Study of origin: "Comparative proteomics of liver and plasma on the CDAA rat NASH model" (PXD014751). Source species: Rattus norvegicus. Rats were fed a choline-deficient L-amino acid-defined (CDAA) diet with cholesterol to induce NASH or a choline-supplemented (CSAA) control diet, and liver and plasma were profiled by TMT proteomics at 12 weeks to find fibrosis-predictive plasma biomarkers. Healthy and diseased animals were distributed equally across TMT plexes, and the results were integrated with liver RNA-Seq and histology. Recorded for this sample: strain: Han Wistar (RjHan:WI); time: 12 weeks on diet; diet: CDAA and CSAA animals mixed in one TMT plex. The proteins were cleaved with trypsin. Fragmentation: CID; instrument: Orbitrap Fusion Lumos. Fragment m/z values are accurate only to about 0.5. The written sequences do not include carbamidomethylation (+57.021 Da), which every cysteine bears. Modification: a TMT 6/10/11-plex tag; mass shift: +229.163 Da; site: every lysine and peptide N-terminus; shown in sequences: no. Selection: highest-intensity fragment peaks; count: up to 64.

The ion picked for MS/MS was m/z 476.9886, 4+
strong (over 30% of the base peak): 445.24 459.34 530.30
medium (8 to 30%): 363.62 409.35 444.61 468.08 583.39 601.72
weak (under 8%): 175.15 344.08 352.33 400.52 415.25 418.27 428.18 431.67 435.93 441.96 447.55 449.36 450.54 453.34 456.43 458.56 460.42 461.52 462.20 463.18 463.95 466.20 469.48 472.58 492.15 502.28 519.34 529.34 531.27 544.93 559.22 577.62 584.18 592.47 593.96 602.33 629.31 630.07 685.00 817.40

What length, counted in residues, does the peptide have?
Number of residues: 15.

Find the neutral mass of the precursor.
Result 1903.925 Da; calc: (m/z − 1.00728) × 4.

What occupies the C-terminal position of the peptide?
R, that is, arginine.

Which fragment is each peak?
459.34 y12^3, 530.30 b3, 409.35 y7^2, 363.62 y9^3, 601.72 b9^2, 531.27 b3+i, 175.15 y1

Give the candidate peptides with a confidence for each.
NADTADRDNPSTSRR
Estimated confidence: very strong
Close rivals: n/a

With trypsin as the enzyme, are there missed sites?
missed=2; after R7 and R14.

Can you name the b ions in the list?
b3 and b9.